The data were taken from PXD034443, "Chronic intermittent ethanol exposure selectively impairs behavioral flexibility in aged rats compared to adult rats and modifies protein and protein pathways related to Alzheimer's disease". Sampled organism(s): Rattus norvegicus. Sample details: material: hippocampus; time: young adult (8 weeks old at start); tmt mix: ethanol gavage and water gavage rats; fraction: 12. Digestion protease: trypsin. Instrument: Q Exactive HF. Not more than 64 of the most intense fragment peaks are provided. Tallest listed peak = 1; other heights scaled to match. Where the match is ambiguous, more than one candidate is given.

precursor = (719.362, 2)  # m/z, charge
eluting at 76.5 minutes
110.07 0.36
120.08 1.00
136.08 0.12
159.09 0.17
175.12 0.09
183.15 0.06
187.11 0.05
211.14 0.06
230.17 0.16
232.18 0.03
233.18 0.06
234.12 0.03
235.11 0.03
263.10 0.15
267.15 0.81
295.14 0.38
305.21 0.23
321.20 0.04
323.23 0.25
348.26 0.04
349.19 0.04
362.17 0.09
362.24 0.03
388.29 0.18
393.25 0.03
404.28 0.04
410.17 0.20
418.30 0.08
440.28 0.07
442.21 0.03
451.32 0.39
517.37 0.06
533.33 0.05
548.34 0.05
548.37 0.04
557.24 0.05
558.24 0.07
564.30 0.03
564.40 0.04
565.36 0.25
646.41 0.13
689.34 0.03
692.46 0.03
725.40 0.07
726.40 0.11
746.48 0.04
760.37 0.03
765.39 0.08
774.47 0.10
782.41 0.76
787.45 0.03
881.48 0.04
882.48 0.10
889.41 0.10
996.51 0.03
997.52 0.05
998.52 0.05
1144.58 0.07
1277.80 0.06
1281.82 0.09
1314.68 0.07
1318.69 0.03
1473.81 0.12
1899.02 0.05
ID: FFFDVGC(cam)NK(tmtpro) [0.99]
Elemental formula: C61[13C]7H97N13[15N]2O17S; Calculated monoisotopic mass: 1436.7083 Da; Matched intensity: 57%; Bonds covered: 7 of 8; Precursor neutral mass: 1436.709 Da; Residues whose order the peaks leave open: none
Identified fragments: 120.08 = immonium F, 235.11 = internal FD-CO, 263.10 = internal FD, 267.15 = a2+, 295.14 = b2+, 305.21 = intact tag, 362.17 = internal FDV, 410.17 = internal FFD, 442.21 = b3+, 451.32 = y1+, 548.34 = y2-NH3+, 557.24 = b4+, 565.36 = y2+, 725.40 = y3+, 765.39 = y4-NH3+, 782.41 = y4+, 881.48 = y5+, 996.51 = y6+